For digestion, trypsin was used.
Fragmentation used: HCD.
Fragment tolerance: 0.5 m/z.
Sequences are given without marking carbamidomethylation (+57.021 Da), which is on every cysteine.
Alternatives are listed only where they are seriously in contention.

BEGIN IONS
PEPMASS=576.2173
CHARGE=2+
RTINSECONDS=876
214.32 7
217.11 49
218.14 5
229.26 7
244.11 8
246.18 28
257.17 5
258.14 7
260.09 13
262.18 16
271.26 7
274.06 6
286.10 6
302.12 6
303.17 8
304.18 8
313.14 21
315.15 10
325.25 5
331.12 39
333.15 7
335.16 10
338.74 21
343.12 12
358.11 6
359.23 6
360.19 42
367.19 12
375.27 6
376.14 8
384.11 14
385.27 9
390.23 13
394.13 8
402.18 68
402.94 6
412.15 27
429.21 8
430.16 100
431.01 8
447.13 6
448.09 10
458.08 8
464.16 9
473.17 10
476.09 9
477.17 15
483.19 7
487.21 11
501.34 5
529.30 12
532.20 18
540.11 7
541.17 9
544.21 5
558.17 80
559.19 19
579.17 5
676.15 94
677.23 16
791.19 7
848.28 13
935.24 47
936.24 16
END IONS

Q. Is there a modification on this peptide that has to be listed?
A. Modifications to report: none.

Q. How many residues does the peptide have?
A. Peptide length = 10 residues.

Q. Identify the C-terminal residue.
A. Arginine (R)

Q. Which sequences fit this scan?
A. SESGDPDECR
Conf.: 0.99
Alternatives: none

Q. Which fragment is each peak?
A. y2 = 335.16 | y3 = 464.16 | y4 = 579.17 | y5 = 676.15 | y5++ = 338.74 | y6 = 791.19 | y7 = 848.28 | y8 = 935.24 | b2 = 217.11 | b5 = 476.09 | y3-NH3 = 447.13 | b3-H2O = 286.10 | b4-H2O = 343.12 | b5-H2O = 458.08 | a4 = 333.15 | y5 isotope = 677.23 | y8 isotope = 936.24

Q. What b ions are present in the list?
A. b2 and b5.

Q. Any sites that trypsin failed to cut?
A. Zero missed sites.

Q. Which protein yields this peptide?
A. L-Lysine--8-amino-7-oxononanoate transaminase (bioK, P53555), residues 184 to 193.